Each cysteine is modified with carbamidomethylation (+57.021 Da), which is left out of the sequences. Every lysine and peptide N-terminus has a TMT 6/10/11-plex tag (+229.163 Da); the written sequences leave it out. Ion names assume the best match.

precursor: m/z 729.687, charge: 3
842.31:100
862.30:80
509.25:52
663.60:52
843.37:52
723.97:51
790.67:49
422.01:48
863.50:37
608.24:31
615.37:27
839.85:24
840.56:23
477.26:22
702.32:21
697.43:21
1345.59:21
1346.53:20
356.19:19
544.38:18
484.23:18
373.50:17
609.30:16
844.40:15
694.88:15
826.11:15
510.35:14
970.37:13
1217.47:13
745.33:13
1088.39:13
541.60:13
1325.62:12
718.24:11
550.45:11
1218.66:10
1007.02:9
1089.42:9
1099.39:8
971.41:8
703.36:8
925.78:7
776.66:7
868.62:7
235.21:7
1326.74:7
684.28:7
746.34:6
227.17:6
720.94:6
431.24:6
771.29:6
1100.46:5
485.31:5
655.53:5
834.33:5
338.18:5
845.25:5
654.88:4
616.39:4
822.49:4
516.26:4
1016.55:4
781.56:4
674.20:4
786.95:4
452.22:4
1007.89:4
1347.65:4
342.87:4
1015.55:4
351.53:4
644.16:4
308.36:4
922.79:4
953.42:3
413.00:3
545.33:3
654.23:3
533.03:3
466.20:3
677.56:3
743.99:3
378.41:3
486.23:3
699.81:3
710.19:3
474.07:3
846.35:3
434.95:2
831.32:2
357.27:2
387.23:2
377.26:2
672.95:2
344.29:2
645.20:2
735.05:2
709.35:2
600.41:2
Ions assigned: 338.18 = y2 +YR | 452.22 = y3 +N | 509.25 = y4 +G | 608.24 = y5 +V | 745.33 = y6 +H | 842.31 = y7 +P | 422.01 = y7(2+) | 970.37 = y8 +Q | 1099.39 = y9 +E | 550.45 = y9(2+) | 1325.62 = y11 +PE | 663.60 = y11(2+) | 786.95 = y13(2+) +SC | 822.49 = y14(2+) +A | 344.29 = b1 +N | 431.24 = b2 +S | 544.38 = b3 +I | 702.32 = b5 +AS | 862.30 = b6 +C | 1088.39 = b8 +PE | 1217.47 = b9 +E | 1345.59 = b10 +Q | 790.67 = b12(2+) +PH | 839.85 = b13(2+) +V | 1007.02 = b16(2+) +GNY | 516.26 = a3 | 723.97 = precursor-H2O(3+) | 510.35 = y4 isotope | 545.33 = b3 isotope | 703.36 = b5 isotope | 746.34 = y6 isotope | 843.37 = y7 isotope | 971.41 = y8 isotope | 1089.42 = b8 isotope | 1100.46 = y9 isotope | 1218.66 = b9 isotope | 1326.74 = y11 isotope | 1346.53 = b10 isotope
Sequence: NSIASCPEEQPHVGNYR
Match probability: 0.99
PTMs: only the fixed ones
Chemical formula: C89[13C]4H144N27[15N]O31S
Theoretical neutral mass: 2186.0378 Da
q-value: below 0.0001
Stretches of unproven order: P7-E8

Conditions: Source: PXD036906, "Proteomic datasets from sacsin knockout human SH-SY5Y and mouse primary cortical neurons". The analysed material came from Mus musculus. Proteins were subjected to digestion with trypsin. Peptide fragmentation: CID. Fragment tolerance: 0.5 m/z.